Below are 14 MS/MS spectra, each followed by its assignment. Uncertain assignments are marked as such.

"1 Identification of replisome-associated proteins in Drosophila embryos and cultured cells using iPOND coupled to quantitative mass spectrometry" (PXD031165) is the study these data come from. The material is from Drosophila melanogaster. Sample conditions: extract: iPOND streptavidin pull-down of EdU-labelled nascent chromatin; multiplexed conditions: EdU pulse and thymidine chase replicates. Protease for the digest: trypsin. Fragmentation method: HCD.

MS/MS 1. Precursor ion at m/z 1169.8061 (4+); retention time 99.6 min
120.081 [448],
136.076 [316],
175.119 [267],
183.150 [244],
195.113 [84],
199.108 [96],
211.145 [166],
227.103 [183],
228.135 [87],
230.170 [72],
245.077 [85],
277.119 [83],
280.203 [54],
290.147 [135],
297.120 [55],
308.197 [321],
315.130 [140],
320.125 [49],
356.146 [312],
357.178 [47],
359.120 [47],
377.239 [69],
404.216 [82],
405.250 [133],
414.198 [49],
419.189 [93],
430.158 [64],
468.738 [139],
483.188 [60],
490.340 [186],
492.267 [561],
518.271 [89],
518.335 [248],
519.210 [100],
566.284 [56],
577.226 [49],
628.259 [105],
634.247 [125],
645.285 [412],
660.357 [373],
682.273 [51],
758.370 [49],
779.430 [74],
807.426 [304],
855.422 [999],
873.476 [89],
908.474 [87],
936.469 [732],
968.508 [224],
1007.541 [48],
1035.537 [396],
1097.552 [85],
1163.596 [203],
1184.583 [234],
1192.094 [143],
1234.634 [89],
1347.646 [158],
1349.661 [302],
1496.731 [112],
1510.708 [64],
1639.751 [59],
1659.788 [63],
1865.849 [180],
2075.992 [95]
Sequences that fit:
- (tmt)-FDPAFEVQADFYGFDENAPPLPLPEEYYSELPLPEEDR selected as M+1: 98%
Ion assignments:
| m/z | ion |
|---|---|
| 120.08 | imm F |
| 136.08 | imm Y |
| 175.12 | y1 |
| 183.15 | internal PL-CO |
| 195.11 | internal PP |
| 199.11 | internal PE-CO |
| 211.15 | internal PL |
| 227.10 | internal PE |
| 228.14 | internal VQ |
| 230.17 | whole tag |
| 245.08 | internal DE |
| 277.12 | internal FE |
| 290.15 | y2 |
| 308.20 | internal PPL |
| 315.13 | internal QAD |
| 320.13 | internal GFD |
| 356.15 | internal PEE |
| 357.18 | internal EVQ |
| 359.12 | internal DEN |
| 377.24 | b1 |
| 405.25 | internal PPLP |
| 414.20 | internal VQAD |
| 419.19 | y3 |
| 430.16 | internal DENA |
| 483.19 | internal DFYG |
| 492.27 | b2 |
| 518.34 | internal PPLPL |
| 519.21 | internal PEEY |
| 566.28 | internal PLPEE |
| 628.26 | y5-NH3 |
| 645.29 | y5 |
| 660.36 | b4 |
| 682.27 | internal PEEYY |
| 758.37 | y6 |
| 779.43 | a5 |
| 807.43 | b5 |
| 855.42 | y7 |
| 908.47 | a6 |
| 936.47 | b6 |
| 968.51 | y8 |
| 1007.54 | a7 |
| 1035.54 | b7 |
| 1097.55 | y9 |
| 1163.60 | b8 |
| 1184.58 | y10 |
| 1192.09 | y20++ |
| 1234.63 | b9 |
| 1347.65 | y11 |
| 1349.66 | b10 |
| 1496.73 | b11 |
| 1510.71 | y12 |
| 1639.75 | y13 |
| 1659.79 | b12 |
| 1865.85 | y15 |
| 2075.99 | y17 |

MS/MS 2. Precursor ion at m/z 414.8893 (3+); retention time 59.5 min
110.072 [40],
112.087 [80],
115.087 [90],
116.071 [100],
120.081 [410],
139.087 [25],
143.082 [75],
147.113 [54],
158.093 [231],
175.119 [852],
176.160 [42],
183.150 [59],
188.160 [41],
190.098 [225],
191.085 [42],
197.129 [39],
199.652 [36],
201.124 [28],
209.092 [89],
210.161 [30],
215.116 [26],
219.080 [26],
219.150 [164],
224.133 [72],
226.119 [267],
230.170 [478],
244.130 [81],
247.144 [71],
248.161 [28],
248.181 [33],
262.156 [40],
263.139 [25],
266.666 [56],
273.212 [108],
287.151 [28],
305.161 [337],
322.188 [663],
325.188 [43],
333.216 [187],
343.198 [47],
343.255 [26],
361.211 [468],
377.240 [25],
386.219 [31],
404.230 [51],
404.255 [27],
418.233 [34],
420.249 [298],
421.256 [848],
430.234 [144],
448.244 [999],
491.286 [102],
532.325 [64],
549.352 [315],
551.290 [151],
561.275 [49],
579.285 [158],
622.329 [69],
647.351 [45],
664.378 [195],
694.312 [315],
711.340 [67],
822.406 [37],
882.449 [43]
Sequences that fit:
- MSMDK(tmt)VFR: 90%
Precursor error: -0.2 ppm
Ion assignments:
| m/z | ion |
|---|---|
| 112.09 | imm R-NH3 |
| 120.08 | imm F |
| 158.09 | y1-NH3 |
| 175.12 | y1 |
| 191.09 | a2 |
| 219.08 | b2 |
| 230.17 | whole tag |
| 305.16 | y2-NH3 |
| 322.19 | y2 |
| 404.23 | y3-NH3 |
| 421.26 | y3 |
| 822.41 | b5 |

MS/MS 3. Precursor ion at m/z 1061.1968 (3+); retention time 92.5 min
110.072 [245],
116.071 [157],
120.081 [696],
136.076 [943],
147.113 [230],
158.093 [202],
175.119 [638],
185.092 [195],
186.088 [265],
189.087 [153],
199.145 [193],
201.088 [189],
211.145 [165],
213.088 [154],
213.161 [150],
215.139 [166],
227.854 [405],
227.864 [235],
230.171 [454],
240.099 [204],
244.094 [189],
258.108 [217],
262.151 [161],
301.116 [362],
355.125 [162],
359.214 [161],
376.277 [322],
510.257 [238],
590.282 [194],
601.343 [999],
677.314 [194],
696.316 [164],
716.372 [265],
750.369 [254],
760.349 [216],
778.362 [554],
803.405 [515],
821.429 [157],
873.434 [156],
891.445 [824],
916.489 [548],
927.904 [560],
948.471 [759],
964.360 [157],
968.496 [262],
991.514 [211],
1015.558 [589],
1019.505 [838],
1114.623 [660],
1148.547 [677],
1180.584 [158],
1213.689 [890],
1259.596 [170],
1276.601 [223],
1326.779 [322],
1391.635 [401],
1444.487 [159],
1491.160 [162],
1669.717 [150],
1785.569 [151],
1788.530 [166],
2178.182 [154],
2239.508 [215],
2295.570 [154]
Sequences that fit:
- (tmt)-EAC(cam)STLGAEQDYDNAIVVVLSDANLQR selected as M+1: 99%
Ion assignments:
| m/z | ion |
|---|---|
| 136.08 | imm Y |
| 158.09 | y1-NH3 |
| 175.12 | y1 |
| 186.09 | internal NA |
| 189.09 | internal ST |
| 199.15 | internal VV |
| 201.09 | internal AE |
| 213.16 | internal IV |
| 215.14 | internal TL |
| 230.17 | whole tag |
| 240.10 | internal EQ-H2O |
| 244.09 | internal QD |
| 258.11 | internal EQ |
| 301.12 | internal DNA |
| 359.21 | b1 |
| 590.28 | b3 |
| 601.34 | y5 |
| 677.31 | b4 |
| 716.37 | y6 |
| 750.37 | a5 |
| 760.35 | b5-H2O |
| 778.36 | b5 |
| 803.41 | y7 |
| 873.43 | b6-H2O |
| 891.45 | b6 |
| 916.49 | y8 |
| 948.47 | b7 |
| 991.51 | a8 |
| 1015.56 | y9 |
| 1019.51 | b8 |
| 1114.62 | y10 |
| 1148.55 | b9 |
| 1213.69 | y11 |
| 1276.60 | b10 |
| 1326.78 | y12 |
| 1391.64 | b11 |
| 1669.72 | b13 |

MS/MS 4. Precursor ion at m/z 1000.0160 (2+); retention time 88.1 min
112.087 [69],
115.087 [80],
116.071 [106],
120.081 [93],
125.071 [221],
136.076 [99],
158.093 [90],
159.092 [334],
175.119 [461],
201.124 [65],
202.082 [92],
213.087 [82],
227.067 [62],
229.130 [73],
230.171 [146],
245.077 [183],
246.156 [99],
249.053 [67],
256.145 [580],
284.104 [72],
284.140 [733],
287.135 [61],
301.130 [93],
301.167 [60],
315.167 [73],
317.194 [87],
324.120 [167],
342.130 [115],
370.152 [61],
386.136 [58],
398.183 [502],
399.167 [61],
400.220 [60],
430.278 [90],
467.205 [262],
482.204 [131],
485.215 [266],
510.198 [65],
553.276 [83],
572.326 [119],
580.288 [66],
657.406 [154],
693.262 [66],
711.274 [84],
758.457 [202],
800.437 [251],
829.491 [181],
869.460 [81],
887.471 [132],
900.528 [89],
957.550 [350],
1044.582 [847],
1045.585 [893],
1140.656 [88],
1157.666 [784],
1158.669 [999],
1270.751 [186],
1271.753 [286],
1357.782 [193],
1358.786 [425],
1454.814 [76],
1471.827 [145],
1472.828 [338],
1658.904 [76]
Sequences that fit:
- EDPWNSIISGAATGGILAAR: 99%
Precursor error: +0.2 ppm
Ion assignments:
| m/z | ion |
|---|---|
| 112.09 | imm R-NH3 |
| 158.09 | y1-NH3 |
| 159.09 | imm W |
| 175.12 | y1 |
| 227.07 | b2-H2O |
| 229.13 | y2-NH3 |
| 245.08 | b2 |
| 246.16 | y2 |
| 287.14 | internal SGAA |
| 315.17 | internal NSI |
| 317.19 | y3 |
| 324.12 | b3-H2O |
| 342.13 | b3 |
| 398.18 | internal PWN |
| 399.17 | internal DPW |
| 430.28 | y4 |
| 485.22 | internal PWNS |
| 510.20 | b4-H2O |
| 657.41 | y7 |
| 711.27 | b6-H2O |
| 758.46 | y8 |
| 829.49 | y9 |
| 900.53 | y10 |
| 957.55 | y11 |
| 1044.58 | y12 |
| 1045.59 | y12 isotope |
| 1157.67 | y13 |
| 1158.67 | y13 isotope |
| 1270.75 | y14 |
| 1271.75 | y14 isotope |
| 1357.78 | y15 |
| 1471.83 | y16 |

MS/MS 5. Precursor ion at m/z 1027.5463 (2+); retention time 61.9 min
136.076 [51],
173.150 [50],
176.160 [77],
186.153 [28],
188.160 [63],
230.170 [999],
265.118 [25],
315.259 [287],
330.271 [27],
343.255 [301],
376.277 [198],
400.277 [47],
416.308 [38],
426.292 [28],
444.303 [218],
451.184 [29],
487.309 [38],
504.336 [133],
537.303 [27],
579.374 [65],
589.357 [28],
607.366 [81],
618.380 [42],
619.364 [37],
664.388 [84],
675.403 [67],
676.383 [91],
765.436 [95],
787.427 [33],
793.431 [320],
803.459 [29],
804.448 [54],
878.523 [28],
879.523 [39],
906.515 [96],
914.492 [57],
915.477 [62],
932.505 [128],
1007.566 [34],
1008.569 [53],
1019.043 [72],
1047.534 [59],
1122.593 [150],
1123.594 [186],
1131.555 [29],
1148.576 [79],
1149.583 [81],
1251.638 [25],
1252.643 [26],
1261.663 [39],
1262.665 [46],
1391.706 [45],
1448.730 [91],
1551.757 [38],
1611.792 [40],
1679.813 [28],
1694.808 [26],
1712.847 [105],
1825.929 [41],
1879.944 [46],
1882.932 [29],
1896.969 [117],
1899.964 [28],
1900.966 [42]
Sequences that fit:
- (tmt)-ITYGEITDQQGN(deam)QK(tmt): 65%
- (tmt)-ITYGEITDQ(deam)QGNQK(tmt): 20%
- (tmt)-ITYGEITDQQ(deam)GNQK(tmt): 10%
The peaks do not settle the modification site.
Ion assignments, assuming the first:
| m/z | ion |
|---|---|
| 136.08 | imm Y |
| 230.17 | whole tag |
| 265.12 | internal TY |
| 315.26 | a1 |
| 343.26 | b1 |
| 376.28 | y1 |
| 416.31 | a2 |
| 426.29 | b2-H2O |
| 444.30 | b2 |
| 451.18 | internal TYGE |
| 487.31 | y2-NH3 |
| 504.34 | y2 |
| 579.37 | a3 |
| 589.36 | b3-H2O |
| 607.37 | b3 |
| 619.36 | y3 |
| 664.39 | b4 |
| 676.38 | y4 |
| 765.44 | a5 |
| 793.43 | b5 |
| 804.45 | y5 |
| 878.52 | a6 |
| 906.52 | b6 |
| 915.48 | y6-NH3 |
| 932.51 | y6 |
| 1007.57 | b7 |
| 1019.04 | p-NH3++ |
| 1047.53 | y7 |
| 1122.59 | b8 |
| 1123.59 | b8 isotope |
| 1131.56 | y8-NH3 |
| 1148.58 | y8 |
| 1149.58 | y8 isotope |
| 1261.66 | y9 |
| 1262.67 | y9 isotope |
| 1694.81 | y13-NH3 |

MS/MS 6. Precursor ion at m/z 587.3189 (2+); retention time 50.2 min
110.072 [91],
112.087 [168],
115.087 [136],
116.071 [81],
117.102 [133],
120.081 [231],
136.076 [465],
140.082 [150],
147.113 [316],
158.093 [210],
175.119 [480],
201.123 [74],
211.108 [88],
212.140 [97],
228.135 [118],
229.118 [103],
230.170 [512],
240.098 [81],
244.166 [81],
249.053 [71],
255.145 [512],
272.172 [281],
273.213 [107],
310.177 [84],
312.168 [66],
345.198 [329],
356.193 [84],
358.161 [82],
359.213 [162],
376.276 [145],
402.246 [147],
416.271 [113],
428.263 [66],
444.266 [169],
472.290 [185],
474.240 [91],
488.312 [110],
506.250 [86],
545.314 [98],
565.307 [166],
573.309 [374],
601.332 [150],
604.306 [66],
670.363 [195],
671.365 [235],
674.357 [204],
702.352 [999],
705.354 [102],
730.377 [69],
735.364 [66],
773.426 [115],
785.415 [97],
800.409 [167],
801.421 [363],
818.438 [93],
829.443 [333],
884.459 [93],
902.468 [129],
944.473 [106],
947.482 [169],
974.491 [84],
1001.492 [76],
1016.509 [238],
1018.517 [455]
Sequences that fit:
- (tmt)-DVEEVTPR: 99%
Precursor error: -0.6 ppm
Ion assignments:
| m/z | ion |
|---|---|
| 112.09 | imm R-NH3 |
| 158.09 | y1-NH3 |
| 175.12 | y1 |
| 201.12 | internal VT |
| 211.11 | internal VE-H2O |
| 228.14 | y4-NH3++ |
| 229.12 | internal VE |
| 230.17 | whole tag |
| 255.15 | y2-NH3 |
| 272.17 | y2 |
| 345.20 | b1 |
| 356.19 | y3-NH3 |
| 358.16 | internal VEE |
| 416.27 | a2 |
| 444.27 | b2 |
| 472.29 | y4 |
| 545.31 | a3 |
| 573.31 | b3 |
| 601.33 | y5 |
| 674.36 | a4 |
| 702.35 | b4 |
| 730.38 | y6 |
| 773.43 | a5 |
| 801.42 | b5 |
| 829.44 | y7 |
| 884.46 | b6-H2O |
| 902.47 | b6 |

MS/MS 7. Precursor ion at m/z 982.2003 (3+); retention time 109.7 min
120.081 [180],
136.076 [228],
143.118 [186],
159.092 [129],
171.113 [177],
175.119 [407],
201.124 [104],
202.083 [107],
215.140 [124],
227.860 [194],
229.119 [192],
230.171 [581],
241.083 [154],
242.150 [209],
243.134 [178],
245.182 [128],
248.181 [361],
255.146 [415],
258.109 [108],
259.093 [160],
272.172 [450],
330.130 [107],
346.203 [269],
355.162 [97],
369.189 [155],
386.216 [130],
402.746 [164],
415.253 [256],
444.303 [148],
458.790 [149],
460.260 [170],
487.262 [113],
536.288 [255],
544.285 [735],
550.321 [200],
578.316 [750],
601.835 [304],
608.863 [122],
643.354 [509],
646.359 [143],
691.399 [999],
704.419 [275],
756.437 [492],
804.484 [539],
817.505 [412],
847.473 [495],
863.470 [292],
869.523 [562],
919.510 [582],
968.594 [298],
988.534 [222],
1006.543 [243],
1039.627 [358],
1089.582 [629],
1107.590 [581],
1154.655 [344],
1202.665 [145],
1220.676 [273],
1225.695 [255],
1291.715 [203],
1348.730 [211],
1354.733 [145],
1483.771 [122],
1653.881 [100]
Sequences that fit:
- (tmt)-ANYLLN(deam)STIAGLEEADAVLLVGTNPR: 99%
Precursor error: +1.2 ppm
Ion assignments:
| m/z | ion |
|---|---|
| 136.08 | imm Y |
| 143.12 | internal GL-CO |
| 171.11 | internal GL |
| 175.12 | y1 |
| 201.12 | internal LN(deam)-CO |
| 215.14 | internal TI |
| 229.12 | internal LN(deam) |
| 230.17 | whole tag |
| 241.08 | internal EE-H2O |
| 242.15 | internal IAG |
| 243.13 | internal LE |
| 255.15 | y2-NH3 |
| 258.11 | internal ADA |
| 259.09 | internal EE |
| 272.17 | y2 |
| 330.13 | internal EEA |
| 369.19 | y3-NH3 |
| 386.22 | y3 |
| 415.25 | b2 |
| 487.26 | y4 |
| 544.29 | y5 |
| 550.32 | a3 |
| 578.32 | b3 |
| 643.35 | y6 |
| 691.40 | b4 |
| 756.44 | y7 |
| 804.48 | b5 |
| 869.52 | y8 |
| 919.51 | b6 |
| 968.59 | y9 |
| 988.53 | b7-H2O |
| 1006.54 | b7 |
| 1039.63 | y10 |
| 1089.58 | b8-H2O |
| 1107.59 | b8 |
| 1154.66 | y11 |
| 1202.67 | b9-H2O |
| 1220.68 | b9 |
| 1225.70 | y12 |
| 1291.72 | b10 |
| 1348.73 | b11 |
| 1354.73 | y13 |
| 1483.77 | y14 |
| 1653.88 | y16 |

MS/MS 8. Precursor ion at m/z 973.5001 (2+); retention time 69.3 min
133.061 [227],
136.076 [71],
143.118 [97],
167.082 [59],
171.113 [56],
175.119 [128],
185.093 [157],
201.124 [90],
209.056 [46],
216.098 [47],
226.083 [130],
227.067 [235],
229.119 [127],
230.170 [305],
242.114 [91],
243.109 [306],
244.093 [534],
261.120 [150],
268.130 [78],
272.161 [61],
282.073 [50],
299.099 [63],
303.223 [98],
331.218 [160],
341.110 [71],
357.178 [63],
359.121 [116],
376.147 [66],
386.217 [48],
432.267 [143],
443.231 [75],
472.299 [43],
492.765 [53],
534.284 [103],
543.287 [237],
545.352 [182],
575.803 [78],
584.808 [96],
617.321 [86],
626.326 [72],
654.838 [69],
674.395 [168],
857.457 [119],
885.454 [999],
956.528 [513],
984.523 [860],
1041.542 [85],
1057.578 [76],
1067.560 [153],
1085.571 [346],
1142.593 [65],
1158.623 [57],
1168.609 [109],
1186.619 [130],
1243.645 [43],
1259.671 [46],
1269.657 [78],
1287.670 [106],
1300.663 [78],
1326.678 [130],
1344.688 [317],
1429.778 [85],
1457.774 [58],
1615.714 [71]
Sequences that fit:
- (tmt)-TTLEN(-nh3)GGVTTTGILDQN: 70%
Ion assignments:
| m/z | ion |
|---|---|
| 133.06 | y1 |
| 143.12 | internal GI-CO |
| 171.11 | internal GI |
| 201.12 | internal VT |
| 209.06 | internal EN(-nh3)-H2O |
| 227.07 | internal EN(-nh3) |
| 229.12 | internal LD |
| 230.17 | whole tag |
| 243.11 | y2-H2O |
| 244.09 | y2-NH3 |
| 261.12 | y2 |
| 272.16 | internal TGI |
| 303.22 | a1 |
| 331.22 | b1 |
| 341.11 | internal EN(-nh3)GG |
| 357.18 | internal LDQ |
| 359.12 | y3-NH3 |
| 376.15 | y3 |
| 432.27 | b2 |
| 545.35 | b3 |
| 674.40 | b4 |
| 857.46 | a7 |
| 885.45 | b7 |
| 956.53 | a8 |
| 984.52 | b8 |
| 1057.58 | a9 |
| 1067.56 | b9-H2O |
| 1085.57 | b9 |
| 1158.62 | a10 |
| 1168.61 | b10-H2O |
| 1186.62 | b10 |
| 1259.67 | a11 |
| 1269.66 | b11-H2O |
| 1287.67 | b11 |
| 1326.68 | b12-H2O |
| 1344.69 | b12 |
| 1429.78 | a13 |
| 1457.77 | b13 |

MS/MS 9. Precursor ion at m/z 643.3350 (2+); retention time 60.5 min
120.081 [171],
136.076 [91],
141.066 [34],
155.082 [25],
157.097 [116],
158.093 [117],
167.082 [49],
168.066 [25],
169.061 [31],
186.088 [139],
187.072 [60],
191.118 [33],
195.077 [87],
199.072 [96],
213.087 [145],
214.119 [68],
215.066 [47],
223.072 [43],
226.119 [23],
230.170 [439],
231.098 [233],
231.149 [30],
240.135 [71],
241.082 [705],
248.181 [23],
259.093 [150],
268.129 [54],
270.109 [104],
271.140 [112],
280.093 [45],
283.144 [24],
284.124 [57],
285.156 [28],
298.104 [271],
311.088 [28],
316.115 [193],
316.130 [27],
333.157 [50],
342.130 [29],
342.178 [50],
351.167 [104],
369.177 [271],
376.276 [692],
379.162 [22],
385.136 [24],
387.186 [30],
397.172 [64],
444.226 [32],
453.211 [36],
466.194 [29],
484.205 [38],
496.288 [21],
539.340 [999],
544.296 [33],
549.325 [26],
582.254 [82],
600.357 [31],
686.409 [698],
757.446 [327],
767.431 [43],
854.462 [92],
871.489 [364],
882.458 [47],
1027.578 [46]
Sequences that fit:
- EEGVNAFYK(tmt): 99%
Precursor error: +0.1 ppm
Ion assignments:
| m/z | ion |
|---|---|
| 120.08 | imm F |
| 136.08 | imm Y |
| 157.10 | internal GV |
| 158.09 | internal NA-CO |
| 169.06 | internal EG-H2O |
| 186.09 | internal NA |
| 187.07 | internal EG |
| 214.12 | internal VN |
| 230.17 | whole tag |
| 231.10 | a2 |
| 241.08 | b2-H2O |
| 259.09 | b2 |
| 271.14 | internal GVN |
| 285.16 | internal VNA |
| 298.10 | b3-H2O |
| 316.12 | b3 |
| 333.16 | internal NAF |
| 342.18 | internal GVNA |
| 376.28 | y1 |
| 397.17 | b4-H2O |
| 539.34 | y2 |
| 582.25 | b6-H2O |
| 686.41 | y3 |
| 757.45 | y4 |
| 854.46 | y5-NH3 |
| 871.49 | y5 |
| 1027.58 | y7 |

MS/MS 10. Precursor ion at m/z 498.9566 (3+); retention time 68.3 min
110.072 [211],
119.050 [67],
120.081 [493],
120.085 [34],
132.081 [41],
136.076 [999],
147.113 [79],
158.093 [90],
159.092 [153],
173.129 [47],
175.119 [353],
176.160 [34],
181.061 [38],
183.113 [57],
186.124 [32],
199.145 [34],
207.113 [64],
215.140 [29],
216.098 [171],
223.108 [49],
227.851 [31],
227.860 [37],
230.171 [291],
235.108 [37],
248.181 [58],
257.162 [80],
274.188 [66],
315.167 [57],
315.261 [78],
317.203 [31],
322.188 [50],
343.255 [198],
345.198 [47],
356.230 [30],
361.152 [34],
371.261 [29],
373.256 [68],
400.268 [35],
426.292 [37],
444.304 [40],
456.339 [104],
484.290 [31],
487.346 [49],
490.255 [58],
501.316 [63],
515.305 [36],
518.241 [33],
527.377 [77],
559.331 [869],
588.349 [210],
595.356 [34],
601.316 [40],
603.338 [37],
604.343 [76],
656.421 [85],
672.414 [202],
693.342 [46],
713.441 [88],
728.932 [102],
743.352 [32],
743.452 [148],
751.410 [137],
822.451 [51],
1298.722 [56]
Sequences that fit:
- (tmt)-ITDIAYSQVVR selected as M+1: 99%
Ion assignments:
| m/z | ion |
|---|---|
| 136.08 | imm Y |
| 158.09 | y1-NH3 |
| 175.12 | y1 |
| 199.15 | internal VV |
| 207.11 | internal AY-CO |
| 216.10 | internal SQ |
| 230.17 | whole tag |
| 235.11 | internal AY |
| 257.16 | y2-NH3 |
| 274.19 | y2 |
| 315.17 | internal SQV |
| 315.26 | a1 |
| 343.26 | b1 |
| 356.23 | y3-NH3 |
| 373.26 | y3 |
| 426.29 | b2-H2O |
| 444.30 | b2 |
| 484.29 | y4-NH3 |
| 501.32 | y4 |
| 559.33 | b3 |
| 588.35 | y5 |
| 672.41 | b4 |
| 743.45 | b5 |
| 751.41 | y6 |
| 822.45 | y7 |

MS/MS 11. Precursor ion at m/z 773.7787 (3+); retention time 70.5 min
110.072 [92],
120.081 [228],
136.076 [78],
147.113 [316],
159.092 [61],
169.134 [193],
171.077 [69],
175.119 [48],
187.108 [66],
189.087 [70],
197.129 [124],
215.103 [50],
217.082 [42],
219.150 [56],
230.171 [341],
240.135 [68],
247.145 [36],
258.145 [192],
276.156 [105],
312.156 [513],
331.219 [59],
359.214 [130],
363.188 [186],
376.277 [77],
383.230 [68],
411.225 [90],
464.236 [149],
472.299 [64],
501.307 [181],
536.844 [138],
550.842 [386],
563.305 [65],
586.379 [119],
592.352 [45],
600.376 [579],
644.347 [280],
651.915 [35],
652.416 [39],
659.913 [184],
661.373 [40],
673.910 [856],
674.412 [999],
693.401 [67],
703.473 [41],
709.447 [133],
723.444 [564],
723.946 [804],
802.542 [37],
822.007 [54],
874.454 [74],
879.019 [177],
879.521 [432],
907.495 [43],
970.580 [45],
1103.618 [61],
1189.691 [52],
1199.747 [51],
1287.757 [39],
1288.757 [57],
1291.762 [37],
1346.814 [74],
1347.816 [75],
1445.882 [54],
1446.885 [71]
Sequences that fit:
- ELGDK(tmt)VVFVPVDVTSEK(tmt): 45%
Ion assignments:
| m/z | ion |
|---|---|
| 120.08 | imm F |
| 230.17 | whole tag |
| 376.28 | y1 |
| 592.35 | y3 |
| 693.40 | y4 |
| 907.50 | y6 |
| 970.58 | b7 |
| 1103.62 | y8 |

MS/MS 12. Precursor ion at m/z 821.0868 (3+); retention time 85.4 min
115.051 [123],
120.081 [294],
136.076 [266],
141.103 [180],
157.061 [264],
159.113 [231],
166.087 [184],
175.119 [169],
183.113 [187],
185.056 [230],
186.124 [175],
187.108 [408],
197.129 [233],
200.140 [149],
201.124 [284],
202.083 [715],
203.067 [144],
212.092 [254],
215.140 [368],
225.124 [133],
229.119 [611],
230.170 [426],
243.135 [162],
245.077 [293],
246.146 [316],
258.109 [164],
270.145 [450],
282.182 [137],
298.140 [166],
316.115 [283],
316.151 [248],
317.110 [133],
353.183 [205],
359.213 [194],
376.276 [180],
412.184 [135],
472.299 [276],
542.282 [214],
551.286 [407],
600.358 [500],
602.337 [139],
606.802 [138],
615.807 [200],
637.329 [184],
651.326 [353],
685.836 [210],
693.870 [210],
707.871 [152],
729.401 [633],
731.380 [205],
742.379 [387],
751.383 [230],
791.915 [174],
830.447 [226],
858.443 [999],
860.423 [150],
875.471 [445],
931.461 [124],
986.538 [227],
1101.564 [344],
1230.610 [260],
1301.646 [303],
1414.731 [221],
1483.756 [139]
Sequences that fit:
- ELQEEK(tmt)DEALSVLDSNVSNL: 90%
Precursor error: -2.0 ppm
Ion assignments:
| m/z | ion |
|---|---|
| 215.14 | a2 |
| 225.12 | b2-H2O |
| 229.12 | y2-NH3 |
| 230.17 | whole tag |
| 243.14 | b2 |
| 246.15 | y2 |
| 316.12 | internal DEA |
| 316.15 | y3-NH3 |
| 317.11 | internal DSN |
| 353.18 | b3-H2O |
| 542.28 | b7-H2O++ |
| 551.29 | b7++ |
| 602.34 | internal EK(tmt)D |
| 606.80 | b8-H2O++ |
| 615.81 | b8++ |
| 651.33 | b9++ |
| 707.87 | b10++ |
| 731.38 | internal EEK(tmt)D |
| 742.38 | b11-H2O++ |
| 751.38 | b11++ |
| 791.92 | b12-H2O++ |
| 986.54 | b6 |
| 1101.56 | b7 |
| 1230.61 | b8 |
| 1301.65 | b9 |
| 1414.73 | b10 |
| 1483.76 | b11-H2O |

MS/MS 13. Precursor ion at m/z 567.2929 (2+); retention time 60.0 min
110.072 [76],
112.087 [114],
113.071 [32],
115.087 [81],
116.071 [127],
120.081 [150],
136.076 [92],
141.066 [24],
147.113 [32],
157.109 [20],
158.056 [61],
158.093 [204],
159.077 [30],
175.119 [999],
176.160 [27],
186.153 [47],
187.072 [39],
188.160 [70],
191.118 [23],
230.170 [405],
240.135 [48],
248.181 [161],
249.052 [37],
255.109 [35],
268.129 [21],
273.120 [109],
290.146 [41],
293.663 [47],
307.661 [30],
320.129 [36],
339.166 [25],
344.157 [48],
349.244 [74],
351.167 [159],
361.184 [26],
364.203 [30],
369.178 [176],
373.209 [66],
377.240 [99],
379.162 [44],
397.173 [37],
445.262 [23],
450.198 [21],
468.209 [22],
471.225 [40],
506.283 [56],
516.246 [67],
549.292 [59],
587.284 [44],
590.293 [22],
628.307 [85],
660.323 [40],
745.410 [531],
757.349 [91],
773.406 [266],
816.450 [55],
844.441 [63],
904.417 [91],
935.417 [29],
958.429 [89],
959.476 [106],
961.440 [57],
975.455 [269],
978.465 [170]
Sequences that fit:
- (tmt)-FED(-h2o)GLADR: 85%
Precursor error: -0.3 ppm
Ion assignments:
| m/z | ion |
|---|---|
| 112.09 | imm R-NH3 |
| 120.08 | imm F |
| 157.11 | y1-H2O |
| 158.09 | y1-NH3 |
| 175.12 | y1 |
| 230.17 | whole tag |
| 268.13 | internal D(-h2o)GL |
| 273.12 | y2-NH3 |
| 290.15 | y2 |
| 339.17 | internal D(-h2o)GLA |
| 344.16 | y3-NH3 |
| 349.24 | a1 |
| 361.18 | y3 |
| 377.24 | b1 |
| 397.17 | internal ED(-h2o)GL |
| 506.28 | b2 |
| 628.31 | y6 |
| 660.32 | b4 |
| 745.41 | a5 |
| 757.35 | y7 |
| 773.41 | b5 |
| 816.45 | a6 |
| 844.44 | b6 |
| 959.48 | b7 |

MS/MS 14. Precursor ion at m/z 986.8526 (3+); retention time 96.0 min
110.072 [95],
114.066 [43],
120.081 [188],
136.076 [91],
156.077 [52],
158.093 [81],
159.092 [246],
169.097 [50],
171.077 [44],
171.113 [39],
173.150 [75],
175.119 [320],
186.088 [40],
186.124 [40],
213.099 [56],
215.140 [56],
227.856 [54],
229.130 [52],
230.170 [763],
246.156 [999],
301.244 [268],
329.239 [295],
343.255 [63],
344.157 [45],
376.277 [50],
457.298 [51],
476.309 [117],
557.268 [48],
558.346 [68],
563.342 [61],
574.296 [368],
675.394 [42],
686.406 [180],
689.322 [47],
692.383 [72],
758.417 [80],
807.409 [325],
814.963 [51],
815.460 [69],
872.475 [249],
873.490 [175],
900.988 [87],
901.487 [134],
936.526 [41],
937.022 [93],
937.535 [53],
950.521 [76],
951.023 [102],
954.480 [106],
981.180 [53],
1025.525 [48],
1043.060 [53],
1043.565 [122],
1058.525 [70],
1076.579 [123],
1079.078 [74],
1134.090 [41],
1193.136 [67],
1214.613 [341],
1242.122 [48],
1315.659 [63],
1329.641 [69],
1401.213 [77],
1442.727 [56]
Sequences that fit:
- (tmt)-VFSEDFFGK(tmt)LDGVANALDNVDAR selected as M+1: 99%
Ion assignments:
| m/z | ion |
|---|---|
| 120.08 | imm F |
| 158.09 | y1-NH3 |
| 171.11 | internal VA |
| 175.12 | y1 |
| 186.09 | internal AN |
| 229.13 | y2-NH3 |
| 230.17 | whole tag |
| 246.16 | y2 |
| 301.24 | a1 |
| 329.24 | b1 |
| 344.16 | y3-NH3 |
| 476.31 | b2 |
| 557.27 | y5-NH3 |
| 563.34 | b3 |
| 574.30 | y5 |
| 689.32 | y6 |
| 692.38 | b4 |
| 758.42 | b9++ |
| 807.41 | b5 |
| 814.96 | b10++ |
| 815.46 | b10++ isotope |
| 872.48 | b11++ |
| 900.99 | b12++ |
| 901.49 | b12++ isotope |
| 950.52 | b13++ |
| 951.02 | b13++ isotope |
| 954.48 | b6 |
| 1043.06 | b15++ |
| 1043.57 | b15++ isotope |
| 1058.53 | y10 |
| 1214.61 | y12 |
| 1329.64 | y13 |
| 1442.73 | y14 |